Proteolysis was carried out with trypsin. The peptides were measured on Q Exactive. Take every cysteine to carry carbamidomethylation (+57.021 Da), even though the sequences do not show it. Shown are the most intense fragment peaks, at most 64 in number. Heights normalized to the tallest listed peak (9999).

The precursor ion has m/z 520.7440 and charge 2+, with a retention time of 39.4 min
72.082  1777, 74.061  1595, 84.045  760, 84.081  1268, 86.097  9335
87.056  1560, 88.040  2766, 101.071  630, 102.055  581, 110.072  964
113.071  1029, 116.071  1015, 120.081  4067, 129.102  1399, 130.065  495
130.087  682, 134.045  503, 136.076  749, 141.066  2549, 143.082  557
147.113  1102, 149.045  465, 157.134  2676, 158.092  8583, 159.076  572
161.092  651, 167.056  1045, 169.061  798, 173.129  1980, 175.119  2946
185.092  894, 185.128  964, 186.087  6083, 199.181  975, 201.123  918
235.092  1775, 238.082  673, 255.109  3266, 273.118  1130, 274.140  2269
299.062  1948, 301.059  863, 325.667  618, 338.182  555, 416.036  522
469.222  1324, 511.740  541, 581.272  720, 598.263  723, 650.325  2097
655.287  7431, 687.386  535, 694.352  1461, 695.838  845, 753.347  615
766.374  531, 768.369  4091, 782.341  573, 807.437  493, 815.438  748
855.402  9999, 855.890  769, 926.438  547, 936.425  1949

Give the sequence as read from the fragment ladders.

The precursor appears at m/z 520.7440 with charge 2+; its neutral mass is 1039.473 Da.

Start at 19.018 (water plus a proton) and follow the y series from the C-terminus:
y1 175.119: +156.101 = R
y2 338.182: +163.063 = Y
y3 469.222: +131.040 = M
y4 598.263: +129.041 = E
y5 655.287: +57.024 = G
y6 768.369: +113.082 = L/I
y7 855.402: +87.033 = S
y8 926.438: +71.036 = A
Step from the last y ion to MH+: 114.04 = N

b ladder from the N-terminus, baseline proton = 1.007:
b2 186.087: +185.080 = possibly A + N, or G + Q (order not shown)
b3 273.118: +87.031 = S

Match: NASLGEMYR, calculated mass 1039.476 Da. These steps cannot tell L from I.

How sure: 99%
Fragment annotation: E-H2O immonium 84.045, L/I immonium 86.097, a1 87.056, E immonium 102.055, Y immonium 136.076, int. AS-H2O 141.066, a2 158.092, int. AS 159.076, b2-NH3 169.061, int. SL-CO 173.129, y1 175.119, b2 186.087, int. SL 201.123, b3-H2O 255.109, b3 273.118, y2 338.182, y3 469.222, p-H2O²⁺ 511.740, y4 598.263, y5 655.287, y6 768.369, y7 855.402, y8 926.438